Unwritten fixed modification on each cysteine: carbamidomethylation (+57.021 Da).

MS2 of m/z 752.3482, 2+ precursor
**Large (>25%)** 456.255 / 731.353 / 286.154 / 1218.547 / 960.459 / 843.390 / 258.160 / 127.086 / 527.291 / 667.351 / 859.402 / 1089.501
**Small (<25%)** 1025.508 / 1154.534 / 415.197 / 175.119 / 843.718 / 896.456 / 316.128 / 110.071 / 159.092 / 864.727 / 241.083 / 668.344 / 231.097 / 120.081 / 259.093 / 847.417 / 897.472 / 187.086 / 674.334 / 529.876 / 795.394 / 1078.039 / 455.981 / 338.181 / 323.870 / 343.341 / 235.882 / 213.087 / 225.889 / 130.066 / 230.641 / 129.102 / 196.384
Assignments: 175.119 [y1 +R], 456.255 [y4 +PPS], 527.291 [y5 +A], 674.334 [y6 +M(ox)], 731.353 [y7 +G], 859.402 [y8 +Q], 960.459 [y9 +T], 1089.501 [y10 +E], 1218.547 [y11 +E], 286.154 [b2 +VW], 415.197 [b3 +E], 667.351 [y7-CH4SO], 896.456 [y9-CH4SO], 1154.534 [y11-CH4SO], 258.160 [a2], 213.087 [internal ET-H2O], 231.097 [internal ET], 241.083 [internal EE-H2O], 259.093 [internal EE], 316.128 [internal WE], 159.092 [immonium W]
Possible identities: {"VWEETQGM(ox)APPSR": 0.99}
Elemental formula: C64H98N18O22S; Calculated monoisotopic mass: 1502.6824 Da; Mass error: -0.4 ppm; Intensity explained: 68%; Cleavages seen: 9 of 12; Source protein: HAUS augmin-like complex subunit 8 (HAUS8, Q9BT25); Organism: Homo sapiens

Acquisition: The sample analysed here came from Homo sapiens. Fragmentation type: HCD.